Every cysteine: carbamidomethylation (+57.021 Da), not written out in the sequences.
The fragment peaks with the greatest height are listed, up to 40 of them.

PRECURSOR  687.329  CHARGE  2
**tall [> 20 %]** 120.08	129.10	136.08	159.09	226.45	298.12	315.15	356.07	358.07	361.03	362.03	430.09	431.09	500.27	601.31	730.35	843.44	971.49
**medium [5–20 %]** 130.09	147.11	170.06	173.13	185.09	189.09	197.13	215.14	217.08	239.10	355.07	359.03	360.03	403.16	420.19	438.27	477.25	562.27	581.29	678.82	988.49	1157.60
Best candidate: SEWQIETPPMR
Match probability: 0.99
Elemental formula: C60H92N16O19S | Monoisotopic mass: 1372.6445 Da | Bond coverage: 6 of 10 | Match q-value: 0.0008 | Measured neutral mass: 1372.643 Da | Residues the ladder does not order: S1-E2, P8-R11
Matched peaks:
159.09 Imm-W
189.09 a2+
217.08 b2+
315.15 WQ internal
403.16 b3+
477.25 y8-H2O++
500.27 y4+
601.31 y5+
678.82 precursor-NH3++
730.35 y6+
843.44 y7+
971.49 y8+
1157.60 y9+

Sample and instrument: Conditions of this sample: organism: Mycobacterium smegmatis; material: cell lysate immunoprecipitate; treatment: anti-FLAG pull-down; time: 12 h growth. Proteolysis was carried out with trypsin. The measurements used orbitrap as the mass spectrometer and HCD for fragmentation.